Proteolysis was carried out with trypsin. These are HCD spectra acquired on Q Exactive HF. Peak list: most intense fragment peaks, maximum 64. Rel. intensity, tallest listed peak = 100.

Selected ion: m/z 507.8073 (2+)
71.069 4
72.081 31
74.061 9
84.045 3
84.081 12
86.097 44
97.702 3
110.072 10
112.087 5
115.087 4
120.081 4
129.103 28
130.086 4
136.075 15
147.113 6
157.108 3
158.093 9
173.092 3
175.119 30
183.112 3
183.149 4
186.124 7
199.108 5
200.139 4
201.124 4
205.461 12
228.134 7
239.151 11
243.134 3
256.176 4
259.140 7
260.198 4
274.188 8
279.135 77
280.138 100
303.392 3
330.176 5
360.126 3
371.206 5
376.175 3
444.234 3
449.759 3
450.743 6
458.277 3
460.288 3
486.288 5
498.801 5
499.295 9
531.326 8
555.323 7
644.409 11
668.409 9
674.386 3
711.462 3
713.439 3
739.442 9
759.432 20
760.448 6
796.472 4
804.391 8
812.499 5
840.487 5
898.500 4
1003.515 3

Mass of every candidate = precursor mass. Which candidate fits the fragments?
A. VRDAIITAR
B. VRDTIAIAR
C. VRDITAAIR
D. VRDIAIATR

D. The b and y ion matches total 10 for A, 7 for B, 8 for C and 12 for D.

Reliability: very strong, 99%
Fragment annotation: 72.08 [imm V], 74.06 [imm T], 86.10 [imm L/I], 112.09 [imm R-NH3], 157.11 [y1-H2O], 158.09 [y1-NH3], 175.12 [y1], 239.15 [b2-NH3], 256.18 [b2], 259.14 [y2-NH3], 330.18 [y3-NH3], 371.21 [b3], 449.76 [y8-NH3^2+], 458.28 [y8^2+], 460.29 [y4], 498.80 [precursor-H2O^2+], 499.30 [precursor-NH3^2+], 531.33 [y5], 555.32 [b5], 644.41 [y6], 668.41 [b6], 739.44 [b7], 759.43 [y7], 812.50 [a8], 840.49 [b8], 898.50 [y8-NH3]